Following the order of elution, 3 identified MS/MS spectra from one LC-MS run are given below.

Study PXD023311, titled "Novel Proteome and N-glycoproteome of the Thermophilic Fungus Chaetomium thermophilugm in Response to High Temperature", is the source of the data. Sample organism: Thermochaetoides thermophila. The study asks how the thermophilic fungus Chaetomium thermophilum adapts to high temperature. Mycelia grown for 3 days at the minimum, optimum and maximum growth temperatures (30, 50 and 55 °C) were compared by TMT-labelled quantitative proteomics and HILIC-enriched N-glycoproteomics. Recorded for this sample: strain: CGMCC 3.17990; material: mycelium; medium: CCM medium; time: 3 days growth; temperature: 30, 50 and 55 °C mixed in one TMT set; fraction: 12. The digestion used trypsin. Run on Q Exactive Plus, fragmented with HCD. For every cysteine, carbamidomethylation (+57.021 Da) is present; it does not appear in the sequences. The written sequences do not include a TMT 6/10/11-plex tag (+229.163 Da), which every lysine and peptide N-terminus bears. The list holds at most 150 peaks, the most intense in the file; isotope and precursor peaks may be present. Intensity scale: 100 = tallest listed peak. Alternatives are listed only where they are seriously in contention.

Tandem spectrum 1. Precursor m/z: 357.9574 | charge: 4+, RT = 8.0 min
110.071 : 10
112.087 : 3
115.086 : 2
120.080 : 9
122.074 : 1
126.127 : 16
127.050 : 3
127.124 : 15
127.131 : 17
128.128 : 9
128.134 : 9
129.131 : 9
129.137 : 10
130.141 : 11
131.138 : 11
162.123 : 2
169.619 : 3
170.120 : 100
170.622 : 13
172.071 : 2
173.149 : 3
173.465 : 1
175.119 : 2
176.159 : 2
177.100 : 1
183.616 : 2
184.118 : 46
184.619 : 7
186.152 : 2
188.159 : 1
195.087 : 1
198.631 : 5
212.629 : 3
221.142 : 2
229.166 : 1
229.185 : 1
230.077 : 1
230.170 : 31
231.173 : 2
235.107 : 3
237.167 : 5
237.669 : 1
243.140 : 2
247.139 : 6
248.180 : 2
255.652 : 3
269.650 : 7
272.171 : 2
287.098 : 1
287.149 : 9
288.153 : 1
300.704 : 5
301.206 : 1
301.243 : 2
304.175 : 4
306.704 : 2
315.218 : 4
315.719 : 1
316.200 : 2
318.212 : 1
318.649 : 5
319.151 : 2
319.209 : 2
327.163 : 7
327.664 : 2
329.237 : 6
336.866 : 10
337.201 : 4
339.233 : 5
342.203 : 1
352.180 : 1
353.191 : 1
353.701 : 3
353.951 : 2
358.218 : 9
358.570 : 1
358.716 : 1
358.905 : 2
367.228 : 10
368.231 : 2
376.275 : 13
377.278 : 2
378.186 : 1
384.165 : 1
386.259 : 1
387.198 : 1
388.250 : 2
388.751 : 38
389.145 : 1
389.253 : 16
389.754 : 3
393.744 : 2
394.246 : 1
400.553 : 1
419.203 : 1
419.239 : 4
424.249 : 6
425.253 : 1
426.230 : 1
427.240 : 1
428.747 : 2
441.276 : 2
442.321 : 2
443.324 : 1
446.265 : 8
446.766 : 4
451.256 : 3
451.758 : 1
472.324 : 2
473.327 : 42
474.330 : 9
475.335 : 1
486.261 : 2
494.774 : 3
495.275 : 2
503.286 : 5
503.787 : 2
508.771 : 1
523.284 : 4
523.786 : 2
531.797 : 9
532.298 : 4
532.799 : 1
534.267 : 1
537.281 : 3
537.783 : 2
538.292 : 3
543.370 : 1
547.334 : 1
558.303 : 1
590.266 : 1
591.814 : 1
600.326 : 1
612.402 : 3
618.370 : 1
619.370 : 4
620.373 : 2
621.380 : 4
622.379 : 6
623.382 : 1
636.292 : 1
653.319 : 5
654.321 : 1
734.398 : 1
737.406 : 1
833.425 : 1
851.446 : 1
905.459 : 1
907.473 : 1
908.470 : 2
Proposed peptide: HGNDFRPK [99%]
Calculated monoisotopic mass: 1427.8039 Da | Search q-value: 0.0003 | Protein match: Galactokinase (CTHT_0031320, G0S4K4) | Measured neutral mass: 1427.800 Da | Order not fixed by the main ion series: none
Fragment ions: b1 2+ (184.118), y2 (473.327), y4 2+ (388.751), tag ion (230.170), tag reporter (127.131), tag reporter (126.127), y4 2+ M+1 (389.253), tag reporter (127.124), y1 (376.275), tag reporter (130.141), tag reporter (131.138), tag reporter (129.137), imm. H (110.071), b1 (367.228), tag reporter (128.134), tag reporter (128.128), imm. F (120.080), y2 M+1 (474.330), tag reporter (129.131), y7 2+ (531.797), y5 2+ (446.265), b1 2+ M+1 (184.619), b4 2+ (327.163), b3 2+ (269.650), b2 (424.249), y6 2+ (503.286), a1 (339.233), b4-NH3 2+ (318.649), b4 (653.319), y2 2+ (237.167), y3 2+ (315.218), int(FR) (304.175), y7-NH3 2+ (523.284), y7 2+ M+1 (532.298), y5 2+ M+1 (446.766), y3-NH3 (612.402), y4 2+ M+2 (389.754), b3 (538.292), y6-NH3 2+ (494.774), imm. R-NH3 (112.087), p-NH3 4+ (353.701), b2 2+ (212.629), y7-NH3 2+ M+1 (523.786), b4 2+ M+1 (327.664), y6 2+ M+1 (503.787), y3-NH3 2+ (306.704), tag ion M+1 (231.173), p-NH3 4+ M+1 (353.951), int(GN) (172.071), y1 M+1 (377.278), b4-NH3 2+ M+1 (319.151), b1 M+1 (368.231), y6-NH3 2+ M+1 (495.275), b4-NH3 (636.292), y7 2+ M+2 (532.799), int(GND) (287.098), b4 M+1 (654.321), int(ND) (230.077), y3 2+ M+1 (315.719), b2 M+1 (425.253), int(DFR) (419.203), y2 2+ M+1 (237.669), y2 M+2 (475.335)

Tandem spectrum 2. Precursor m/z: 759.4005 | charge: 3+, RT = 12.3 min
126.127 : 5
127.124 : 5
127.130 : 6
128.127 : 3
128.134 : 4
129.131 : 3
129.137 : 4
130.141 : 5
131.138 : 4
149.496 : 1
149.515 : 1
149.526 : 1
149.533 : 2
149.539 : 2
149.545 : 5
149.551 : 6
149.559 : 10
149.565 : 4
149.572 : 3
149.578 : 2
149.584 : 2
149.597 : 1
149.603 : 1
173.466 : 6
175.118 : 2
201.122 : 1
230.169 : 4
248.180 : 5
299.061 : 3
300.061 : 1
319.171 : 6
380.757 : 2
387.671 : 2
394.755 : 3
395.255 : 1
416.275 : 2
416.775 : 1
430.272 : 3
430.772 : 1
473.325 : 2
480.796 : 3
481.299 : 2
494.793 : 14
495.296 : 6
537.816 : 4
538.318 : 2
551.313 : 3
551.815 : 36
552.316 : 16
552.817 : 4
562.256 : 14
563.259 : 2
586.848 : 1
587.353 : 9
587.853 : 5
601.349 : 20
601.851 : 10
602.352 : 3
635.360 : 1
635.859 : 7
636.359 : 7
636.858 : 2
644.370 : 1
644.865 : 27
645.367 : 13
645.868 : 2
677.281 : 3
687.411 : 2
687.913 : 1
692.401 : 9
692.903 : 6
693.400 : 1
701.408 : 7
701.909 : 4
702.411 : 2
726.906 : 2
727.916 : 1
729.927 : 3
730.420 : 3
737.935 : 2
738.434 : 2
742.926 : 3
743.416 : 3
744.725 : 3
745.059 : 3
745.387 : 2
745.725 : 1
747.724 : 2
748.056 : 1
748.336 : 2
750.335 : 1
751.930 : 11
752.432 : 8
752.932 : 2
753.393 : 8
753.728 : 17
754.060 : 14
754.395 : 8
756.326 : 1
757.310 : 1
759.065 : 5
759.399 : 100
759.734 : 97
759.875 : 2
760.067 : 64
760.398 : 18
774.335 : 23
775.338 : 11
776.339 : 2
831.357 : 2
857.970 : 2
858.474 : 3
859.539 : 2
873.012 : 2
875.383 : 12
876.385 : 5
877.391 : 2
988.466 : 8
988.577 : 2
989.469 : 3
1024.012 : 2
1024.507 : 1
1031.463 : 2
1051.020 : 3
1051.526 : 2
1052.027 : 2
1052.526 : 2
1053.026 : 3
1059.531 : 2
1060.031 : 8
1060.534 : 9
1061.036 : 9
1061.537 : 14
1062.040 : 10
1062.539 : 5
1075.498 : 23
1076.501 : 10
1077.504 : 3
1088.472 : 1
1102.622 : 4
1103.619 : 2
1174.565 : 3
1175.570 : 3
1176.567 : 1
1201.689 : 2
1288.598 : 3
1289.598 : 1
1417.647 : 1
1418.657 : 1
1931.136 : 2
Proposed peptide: KNSAENVSLTPDNEGSR [99%]
Calculated monoisotopic mass: 2275.1810 Da | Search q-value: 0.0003 | Protein match: Uncharacterized protein (CTHT_0040470, G0S9Z7) | Measured neutral mass: 2275.180 Da | Order not fixed by the main ion series: K1-S3, N13-E14, G15-S16
Fragment ions: p 3+ (759.399), p 3+ M+1 (759.734), p 3+ M+2 (760.067), b6 2+ (551.815), b8 2+ (644.865), y10 (1075.498), y7 (774.335), b7 2+ (601.349), p 3+ M+3 (760.398), p-NH3 3+ (753.728), b6 2+ M+1 (552.316), p-NH3 3+ M+1 (754.060), b5 2+ (494.793), y5 (562.256), b8 2+ M+1 (645.367), y8 (875.383), b10 2+ (751.930), y7 M+1 (775.338), y10 M+1 (1076.501), b7 2+ M+1 (601.851), b9-H2O 2+ (692.401), b10 2+ M+1 (752.432), y9 (988.466), p-NH3 3+ M+2 (754.395), p-H2O 3+ (753.393), b8-H2O 2+ M+1 (636.359), b8-H2O 2+ (635.859), b9 2+ (701.408), b5 2+ M+1 (495.296), tag reporter (127.130), y3 (319.171), b9-H2O 2+ M+1 (692.903), tag reporter (126.127), y8 M+1 (876.385), tag reporter (130.141), tag reporter (127.124), b9 2+ M+1 (701.909), tag ion (230.169), b6 (1102.622), tag reporter (131.138), tag reporter (129.137), b6 2+ M+2 (552.817), tag reporter (128.134), y9 M+1 (989.469), b3 2+ (394.755), b10-NH3 2+ (743.416), b10-H2O 2+ (742.926), b4 2+ (430.272), b7 2+ M+2 (602.352), y11 (1174.565), tag reporter (128.127), y6 (677.281), tag reporter (129.131), y12 (1288.598), y11 M+1 (1175.570), b12 2+ M+1 (858.474), y10 M+2 (1077.504), b12 2+ (857.970), y5 M+1 (563.259), b6 M+1 (1103.619), b8 2+ M+2 (645.868), b7 (1201.689), y7 2+ (387.671), b9 2+ M+2 (702.411), b10 2+ M+2 (752.932), y8 M+2 (877.391), b8-H2O 2+ M+2 (636.858), y1 (175.118), b5 (988.577), y7 M+2 (776.339), b4 (859.539), b9-H2O 2+ M+2 (693.400), b4 2+ M+1 (430.772), y7-NH3 (757.310), y12 M+1 (1289.598), y13 (1417.647), y11 M+2 (1176.567), int(SL) (201.122), y13 M+1 (1418.657), y7-H2O (756.326), b3 2+ M+1 (395.255)

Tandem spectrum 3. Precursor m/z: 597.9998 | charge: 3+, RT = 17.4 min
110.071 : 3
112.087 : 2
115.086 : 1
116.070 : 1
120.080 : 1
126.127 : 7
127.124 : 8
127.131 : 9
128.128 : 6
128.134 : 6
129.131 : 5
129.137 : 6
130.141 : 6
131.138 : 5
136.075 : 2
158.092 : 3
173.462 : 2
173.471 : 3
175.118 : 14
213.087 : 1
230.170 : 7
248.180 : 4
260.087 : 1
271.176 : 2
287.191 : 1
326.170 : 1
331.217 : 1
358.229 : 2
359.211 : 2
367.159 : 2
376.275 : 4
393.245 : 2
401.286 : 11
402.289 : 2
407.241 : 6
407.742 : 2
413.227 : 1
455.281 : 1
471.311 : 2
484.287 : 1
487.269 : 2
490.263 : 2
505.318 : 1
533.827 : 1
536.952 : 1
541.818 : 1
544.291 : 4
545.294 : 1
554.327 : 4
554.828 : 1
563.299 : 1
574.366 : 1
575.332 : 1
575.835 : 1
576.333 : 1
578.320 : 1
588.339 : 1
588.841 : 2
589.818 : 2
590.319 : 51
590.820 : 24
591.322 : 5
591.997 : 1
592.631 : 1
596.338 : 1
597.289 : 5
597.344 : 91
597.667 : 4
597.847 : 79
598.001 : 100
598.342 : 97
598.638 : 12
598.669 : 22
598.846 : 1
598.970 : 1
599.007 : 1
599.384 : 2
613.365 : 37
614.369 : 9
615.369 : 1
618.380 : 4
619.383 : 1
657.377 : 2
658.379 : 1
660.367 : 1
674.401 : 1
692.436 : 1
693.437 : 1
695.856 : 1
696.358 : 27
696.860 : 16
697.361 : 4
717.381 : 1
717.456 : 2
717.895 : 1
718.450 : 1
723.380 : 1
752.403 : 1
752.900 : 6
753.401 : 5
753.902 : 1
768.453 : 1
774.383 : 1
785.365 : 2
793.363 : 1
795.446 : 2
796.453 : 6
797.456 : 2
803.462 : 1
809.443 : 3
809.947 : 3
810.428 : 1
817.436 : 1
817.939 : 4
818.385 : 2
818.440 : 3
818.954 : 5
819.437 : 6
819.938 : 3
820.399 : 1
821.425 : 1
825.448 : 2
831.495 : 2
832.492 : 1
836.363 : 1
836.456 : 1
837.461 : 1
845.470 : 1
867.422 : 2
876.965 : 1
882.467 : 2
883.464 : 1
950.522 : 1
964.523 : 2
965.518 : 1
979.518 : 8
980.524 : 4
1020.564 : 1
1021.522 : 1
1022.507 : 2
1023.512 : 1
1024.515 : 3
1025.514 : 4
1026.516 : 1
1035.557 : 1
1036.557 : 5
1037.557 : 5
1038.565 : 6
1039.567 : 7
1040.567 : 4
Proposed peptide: EQGLRPGPDPDILR [99%]
Calculated monoisotopic mass: 1790.9842 Da | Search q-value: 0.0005 | Protein match: Putative ARF guanyl-nucleotide exchange factor (CTHT_0049050, G0SB64) | Measured neutral mass: 1790.978 Da | Order not fixed by the main ion series: P8-D9, P10-D11
Fragment ions: p 3+ (598.001), b9 2+ (590.319), y5 (613.365), b11 2+ (696.358), b9 2+ M+1 (590.820), b11 2+ M+1 (696.860), y1 (175.118), y3 (401.286), y5 M+1 (614.369), tag reporter (127.131), tag reporter (127.124), y9 (979.518), tag ion (230.170), tag reporter (126.127), tag reporter (128.134), b12 2+ (752.900), tag reporter (128.128), tag reporter (130.141), b5 2+ (407.241), tag reporter (129.137), b5-NH3 (796.453), tag reporter (129.131), b9 2+ M+2 (591.322), tag reporter (131.138), b12 2+ M+1 (753.401), b11 2+ M+2 (697.361), y9 M+1 (980.524), b3 (544.291), b13 2+ M+1 (809.947), b13 2+ (809.443), y1-NH3 (158.092), y3 M+1 (402.289), b5 2+ M+1 (407.742), b4 (657.377), y8 (882.467), int(PGPD) (367.159), b5-NH3 M+1 (797.456), b1 (359.211), y7 (825.448), y2-NH3 (271.176), y9 2+ (490.263), imm. R-NH3 (112.087), b2 (487.269), y5 M+2 (615.369), y5-NH3 (596.338), y7 2+ (413.227), int(PD) (213.087), int(PDI) (326.170), b12 2+ M+2 (753.902), p-H2O 3+ (591.997), a1 (331.217), b7-NH3 (950.522), b4 M+1 (658.379), b3 M+1 (545.294), y8 M+1 (883.464)
Probably co-isolated: GAIFVNTSR, 2+, precursor 597.34. Ions: b2 (358.229), b3 (471.311), b4 (618.380), y6 (723.380), b6 (831.495), y7 (836.456)